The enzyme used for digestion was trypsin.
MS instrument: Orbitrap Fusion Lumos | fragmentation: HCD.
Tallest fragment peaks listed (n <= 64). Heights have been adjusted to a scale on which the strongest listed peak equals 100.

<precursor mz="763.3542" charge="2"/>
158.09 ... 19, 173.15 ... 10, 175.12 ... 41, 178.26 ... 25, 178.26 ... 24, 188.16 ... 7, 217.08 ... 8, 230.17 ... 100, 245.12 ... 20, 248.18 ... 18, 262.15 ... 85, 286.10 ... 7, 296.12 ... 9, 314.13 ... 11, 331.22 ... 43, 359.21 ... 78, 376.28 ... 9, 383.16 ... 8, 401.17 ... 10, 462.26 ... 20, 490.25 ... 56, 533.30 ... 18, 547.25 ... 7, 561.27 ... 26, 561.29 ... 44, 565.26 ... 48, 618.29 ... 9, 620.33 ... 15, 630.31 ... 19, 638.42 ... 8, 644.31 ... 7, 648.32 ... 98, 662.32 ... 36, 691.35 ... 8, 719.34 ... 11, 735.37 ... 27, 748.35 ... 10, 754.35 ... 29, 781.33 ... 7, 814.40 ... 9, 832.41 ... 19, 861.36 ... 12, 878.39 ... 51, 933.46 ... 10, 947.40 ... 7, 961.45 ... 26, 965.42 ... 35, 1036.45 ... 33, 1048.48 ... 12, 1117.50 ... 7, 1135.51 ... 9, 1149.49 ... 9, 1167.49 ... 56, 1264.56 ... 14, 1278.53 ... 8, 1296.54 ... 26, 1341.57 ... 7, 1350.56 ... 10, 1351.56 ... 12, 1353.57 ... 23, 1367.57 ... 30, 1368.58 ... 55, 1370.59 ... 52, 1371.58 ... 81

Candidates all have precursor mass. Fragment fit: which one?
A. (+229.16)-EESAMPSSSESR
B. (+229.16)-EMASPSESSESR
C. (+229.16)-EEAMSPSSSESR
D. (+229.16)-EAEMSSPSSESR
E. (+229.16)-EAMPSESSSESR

B, peptide (+229.16)-EMASPSESSESR.

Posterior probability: 0.99
Peak identities: y1-NH3+ at 158.09 | y1+ at 175.12 | int(SE) at 217.08 | tag ion at 230.17 | y2-NH3+ at 245.12 | y2+ at 262.15 | int(PSE-H2O) at 296.12 | int(PSE) at 314.13 | a1+ at 331.22 | b1+ at 359.21 | int(SPSE) at 401.17 | a2+ at 462.26 | b2+ at 490.25 | a3+ at 533.30 | y5-H2O+ at 547.25 | b3+ at 561.29 | y5+ at 565.26 | a4+ at 620.33 | b4-H2O+ at 630.31 | b4+ at 648.32 | precursor-H2O++ at 754.35 | y7+ at 781.33 | b6-H2O+ at 814.40 | b6+ at 832.41 | y8-NH3+ at 861.36 | y8+ at 878.39 | a7+ at 933.46 | y9-H2O+ at 947.40 | b7+ at 961.45 | y9+ at 965.42 | y10+ at 1036.45 | b8+ at 1048.48 | b9-H2O+ at 1117.50 | b9+ at 1135.51 | y11-H2O+ at 1149.49 | y11+ at 1167.49 | b10+ at 1264.56